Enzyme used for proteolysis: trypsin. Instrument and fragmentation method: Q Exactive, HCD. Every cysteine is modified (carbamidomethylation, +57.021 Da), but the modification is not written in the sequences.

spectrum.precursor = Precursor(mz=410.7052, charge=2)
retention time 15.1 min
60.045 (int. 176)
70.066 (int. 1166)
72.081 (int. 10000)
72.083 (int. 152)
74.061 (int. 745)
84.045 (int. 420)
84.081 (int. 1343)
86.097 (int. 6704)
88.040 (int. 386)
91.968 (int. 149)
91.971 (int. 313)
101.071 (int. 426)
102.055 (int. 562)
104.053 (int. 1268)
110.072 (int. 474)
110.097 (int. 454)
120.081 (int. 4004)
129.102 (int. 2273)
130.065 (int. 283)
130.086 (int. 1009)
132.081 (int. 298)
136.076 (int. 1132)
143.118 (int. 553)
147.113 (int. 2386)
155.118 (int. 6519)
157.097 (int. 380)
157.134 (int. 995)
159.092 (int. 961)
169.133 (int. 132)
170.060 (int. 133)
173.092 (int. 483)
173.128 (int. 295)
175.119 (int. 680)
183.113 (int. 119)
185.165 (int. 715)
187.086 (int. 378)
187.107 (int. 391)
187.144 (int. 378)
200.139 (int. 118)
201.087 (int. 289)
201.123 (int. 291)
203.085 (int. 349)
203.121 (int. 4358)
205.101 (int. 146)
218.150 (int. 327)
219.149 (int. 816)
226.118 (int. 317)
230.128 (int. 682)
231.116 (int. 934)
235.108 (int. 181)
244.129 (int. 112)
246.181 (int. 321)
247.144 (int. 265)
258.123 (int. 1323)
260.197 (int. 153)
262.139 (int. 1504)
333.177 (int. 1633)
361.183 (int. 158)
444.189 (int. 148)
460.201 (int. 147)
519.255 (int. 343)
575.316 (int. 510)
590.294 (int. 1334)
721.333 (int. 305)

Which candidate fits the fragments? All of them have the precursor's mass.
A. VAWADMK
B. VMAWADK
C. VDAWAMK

Which one? B, VMAWADK. How many b and y ions match? 2 for A, 7 for B and 2 for C.

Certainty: 99%
Annotated peaks: 72.081 [immonium V], 84.081 [immonium K-NH3], 88.040 [immonium D], 104.053 [immonium M], 129.102 [y1-H2O], 130.086 [y1-NH3], 147.113 [y1], 159.092 [immonium W], 203.121 [a2], 231.116 [b2], 244.129 [y2-H2O], 262.139 [y2], 333.177 [y3], 444.189 [internal AWAD], 460.201 [internal MAWA], 519.255 [y4], 590.294 [y5], 721.333 [y6]